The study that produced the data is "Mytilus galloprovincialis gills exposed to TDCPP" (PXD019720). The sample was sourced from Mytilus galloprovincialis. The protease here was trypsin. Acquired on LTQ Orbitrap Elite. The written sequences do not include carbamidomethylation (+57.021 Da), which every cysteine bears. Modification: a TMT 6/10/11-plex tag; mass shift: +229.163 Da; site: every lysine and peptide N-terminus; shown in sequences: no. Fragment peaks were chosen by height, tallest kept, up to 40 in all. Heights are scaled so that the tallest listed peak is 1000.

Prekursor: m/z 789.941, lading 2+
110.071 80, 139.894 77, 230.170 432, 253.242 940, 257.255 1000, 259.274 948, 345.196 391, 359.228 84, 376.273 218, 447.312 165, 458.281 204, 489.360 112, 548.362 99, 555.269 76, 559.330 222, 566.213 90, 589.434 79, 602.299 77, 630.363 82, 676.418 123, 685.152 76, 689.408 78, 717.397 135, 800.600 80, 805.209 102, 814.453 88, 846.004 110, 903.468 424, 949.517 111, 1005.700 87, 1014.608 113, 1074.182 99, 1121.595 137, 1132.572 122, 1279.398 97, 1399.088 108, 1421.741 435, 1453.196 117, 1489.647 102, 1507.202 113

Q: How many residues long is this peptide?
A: 11 residues.

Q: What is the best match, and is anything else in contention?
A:
#1 DLTASADQTAK - 0.99

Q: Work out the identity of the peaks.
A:
m/z 230.170: whole tag
m/z 345.196: b1
m/z 376.273: y1
m/z 447.312: y2
m/z 458.281: b2
m/z 548.362: y3
m/z 559.330: b3
m/z 630.363: b4
m/z 676.418: y4
m/z 717.397: b5
m/z 903.468: b7
m/z 949.517: y7
m/z 1121.595: y9
m/z 1132.572: b9